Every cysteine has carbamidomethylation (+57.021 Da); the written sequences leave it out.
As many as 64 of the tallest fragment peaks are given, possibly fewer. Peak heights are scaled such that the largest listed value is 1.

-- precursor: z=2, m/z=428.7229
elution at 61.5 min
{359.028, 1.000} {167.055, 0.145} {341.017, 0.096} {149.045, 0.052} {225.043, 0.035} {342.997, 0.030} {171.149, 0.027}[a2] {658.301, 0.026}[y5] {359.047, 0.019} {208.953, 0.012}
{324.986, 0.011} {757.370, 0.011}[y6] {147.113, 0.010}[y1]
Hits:
#1 VVCFGFK (prob. 90%)
Molecular formula: C41H61N9O9S | Calculated mass: 855.4313 Da | Error: -0.1 ppm | Share of listed intensity explained: 5% | Bond coverage: 3 of 6 | From protein: 40S ribosomal protein S24 (A0A0F7SHV2) | Measured neutral mass: 855.431 Da | Residues whose order the peaks leave open: C3-F6

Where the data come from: Organism: Phaffia rhodozyma. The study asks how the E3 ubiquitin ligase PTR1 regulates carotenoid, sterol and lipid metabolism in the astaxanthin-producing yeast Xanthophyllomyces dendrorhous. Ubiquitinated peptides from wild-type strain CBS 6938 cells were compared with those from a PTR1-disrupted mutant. Sample details: strain: CBS 6938; genotype: wild type; material: cells; time: 12 h culture; extract: K-ε-GG ubiquitin remnant peptide enrichment. Proteins were proteolysed with trypsin. The instrument in this experiment was Q Exactive HF-X; ions were fragmented by HCD.